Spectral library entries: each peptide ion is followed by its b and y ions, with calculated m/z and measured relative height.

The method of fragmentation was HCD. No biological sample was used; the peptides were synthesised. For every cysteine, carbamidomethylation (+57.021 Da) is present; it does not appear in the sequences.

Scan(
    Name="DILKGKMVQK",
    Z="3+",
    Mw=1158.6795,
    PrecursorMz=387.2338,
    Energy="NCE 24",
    peakList={147.113: (42, "y1"), 229.118: (94, "b2"), 253.144: (21, "y4++"), 275.171: (21, "y2"), 345.702: (31, "y6++"), 374.240: (42, "y3"), 393.731: (10, "b7++"), 409.749: (146, "y7++"), 466.292: (999, "y8++"), 505.280: (52, "y4"), 507.294: (10, "b9++"), 522.834: (42, "y9++"), 655.414: (21, "b6"), 690.397: (166, "y6"), 786.454: (10, "b7"), 818.492: (10, "y7")}
)

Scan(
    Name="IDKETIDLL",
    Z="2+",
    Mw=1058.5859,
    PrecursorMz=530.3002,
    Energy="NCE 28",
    peakList={132.102: (410, "y1"), 229.118: (210, "b2"), 245.186: (240, "y2"), 357.213: (40, "b3"), 360.213: (30, "y3"), 408.211: (230, "b7++"), 464.753: (50, "b8++"), 486.256: (90, "b4"), 587.304: (200, "b5"), 700.388: (210, "b6"), 815.415: (999, "b7"), 831.482: (120, "y7"), 928.499: (330, "b8"), 946.509: (200, "y8")}
)

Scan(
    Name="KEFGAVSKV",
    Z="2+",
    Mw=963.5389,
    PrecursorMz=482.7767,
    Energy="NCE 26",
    peakList={118.086: (163, "y1"), 246.181: (285, "y2"), 258.145: (102, "b2"), 333.213: (367, "y3"), 405.213: (122, "b3"), 424.237: (184, "b8++"), 432.282: (122, "y4"), 462.235: (102, "b4"), 503.319: (41, "y5"), 533.272: (184, "b5"), 560.340: (204, "y6"), 632.340: (795, "b6"), 707.409: (999, "y7"), 719.372: (938, "b7"), 836.451: (958, "y8"), 847.467: (285, "b8")}
)

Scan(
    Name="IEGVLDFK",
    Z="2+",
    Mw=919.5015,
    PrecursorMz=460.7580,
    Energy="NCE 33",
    peakList={147.113: (270, "y1"), 243.134: (330, "b2"), 294.181: (929, "y2"), 300.155: (130, "b3"), 399.224: (50, "b4"), 409.208: (370, "y3"), 522.292: (310, "y4"), 621.361: (70, "y5"), 678.382: (999, "y6"), 807.425: (619, "y7")}
)

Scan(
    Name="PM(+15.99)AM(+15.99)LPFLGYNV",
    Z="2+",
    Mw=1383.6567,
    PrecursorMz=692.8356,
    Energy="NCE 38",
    peakList={118.086: (70, "y1"), 232.129: (569, "y2"), 245.095: (340, "b2"), 316.133: (350, "b3"), 395.193: (30, "y3"), 463.168: (829, "b4"), 576.252: (999, "b5"), 809.419: (40, "y7"), 820.373: (729, "b7"), 933.457: (80, "b8"), 990.479: (200, "b9")}
)

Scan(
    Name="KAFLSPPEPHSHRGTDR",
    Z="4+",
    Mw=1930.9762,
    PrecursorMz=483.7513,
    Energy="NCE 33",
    peakList={175.119: (340, "y1"), 200.139: (40, "b2"), 274.166: (20, "b5++"), 322.494: (60, "y8+++"), 322.692: (30, "b6++"), 347.208: (40, "b3"), 354.844: (380, "y9+++"), 371.191: (20, "y6++"), 414.707: (170, "y7++"), 430.210: (90, "y11+++"), 448.215: (30, "y4"), 460.292: (90, "b4"), 462.560: (679, "y12+++"), 483.237: (280, "y8++"), 491.571: (40, "y13+++"), 531.763: (999, "y9++"), 547.324: (280, "b5"), 596.284: (110, "y10++"), 644.377: (70, "b6"), 644.811: (619, "y11++"), 693.337: (190, "y12++"), 736.853: (150, "y13++"), 793.395: (40, "y14++"), 870.472: (30, "b8")}
)

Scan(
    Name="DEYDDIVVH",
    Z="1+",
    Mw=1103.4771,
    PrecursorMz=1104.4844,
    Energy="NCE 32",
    peakList={156.077: (999, "y1"), 245.077: (440, "b2"), 255.145: (589, "y2"), 354.214: (230, "y3"), 408.140: (310, "b3"), 467.298: (50, "y4"), 523.167: (240, "b4"), 582.325: (40, "y5"), 638.194: (929, "b5"), 751.278: (350, "b6"), 850.346: (110, "b7"), 949.415: (20, "b8")}
)